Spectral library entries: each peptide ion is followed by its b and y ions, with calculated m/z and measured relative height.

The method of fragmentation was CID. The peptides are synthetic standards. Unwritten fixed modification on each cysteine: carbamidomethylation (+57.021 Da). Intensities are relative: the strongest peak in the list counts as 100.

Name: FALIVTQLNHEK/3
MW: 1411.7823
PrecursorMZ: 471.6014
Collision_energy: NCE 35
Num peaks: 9
219.113 10 b2
332.197 3 b3
435.227 3 y7^2
445.281 2 b4
484.762 12 y8^2
541.304 13 y9^2
597.846 100 y10^2
633.364 10 y11^2
633.846 10 b11^2

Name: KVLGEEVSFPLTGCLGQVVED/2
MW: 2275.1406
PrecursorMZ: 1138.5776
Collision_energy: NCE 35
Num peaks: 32
461.224 2 y4
527.319 3 b5
646.304 2 y6
656.361 5 b6
755.430 21 b7
759.388 3 y7
815.929 1 b15^2
842.462 17 b8
844.440 2 b16^2
908.469 6 b17^2
919.419 2 y8
958.003 22 b18^2
976.440 11 y9
989.530 100 b9
1007.538 14 b19^2
1072.059 17 b20^2
1077.488 12 y10
1086.583 2 b10
1199.667 15 b11
1287.625 85 y12
1300.715 16 b12
1357.736 4 b13
1434.693 12 y13
1517.767 4 b14
1521.725 13 y14
1620.794 2 y15
1630.851 8 b15
1687.872 2 b16
1749.836 1 y16
1815.931 4 b17
1914.999 2 b18
1935.900 2 y18

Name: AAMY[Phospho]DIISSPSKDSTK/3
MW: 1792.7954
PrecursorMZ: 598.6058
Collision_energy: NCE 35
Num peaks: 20
335.193 3 y3
381.703 4 y7^2
425.219 2 y8^2
468.735 6 y9^2
517.152 1 b4
525.277 5 y10^2
578.314 2 y5
581.819 5 y11^2
632.179 2 b5
639.333 5 y12^2
730.312 2 b13^2
745.263 3 b6
760.848 25 y13^2
762.399 6 y7
826.368 100 y14^2
849.431 2 y8
858.347 2 b7
861.886 9 y15^2
936.463 4 y9
1049.547 2 y10

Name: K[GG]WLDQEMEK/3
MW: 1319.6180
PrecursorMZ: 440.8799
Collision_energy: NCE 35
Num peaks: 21
147.113 5 y1
215.116 5 b2^2
271.658 9 b3^2
276.155 5 y2
329.171 11 b4^2
332.652 10 y5^2
390.166 16 y6^2
393.201 24 b5^2
407.196 26 y3
429.224 100 b2
446.708 2 y7^2
457.722 11 b6^2
523.242 4 b7^2
536.238 25 y4
539.747 8 y8^2
542.309 11 b3
587.763 10 b8^2
657.336 10 b4
664.297 10 y5
779.324 18 y6
785.394 2 b5

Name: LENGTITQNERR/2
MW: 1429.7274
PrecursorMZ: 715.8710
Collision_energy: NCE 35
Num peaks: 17
243.134 3 b2
331.220 15 y2
357.177 2 b3
402.210 1 y6^2
458.752 2 y7^2
509.275 2 y8^2
515.246 2 b5
537.786 5 y9^2
574.306 2 y4
594.808 100 y10^2
628.330 2 b6
659.329 4 y11^2
702.364 2 y5
803.412 3 y6
857.436 2 b8
1100.522 5 b10
1256.623 11 b11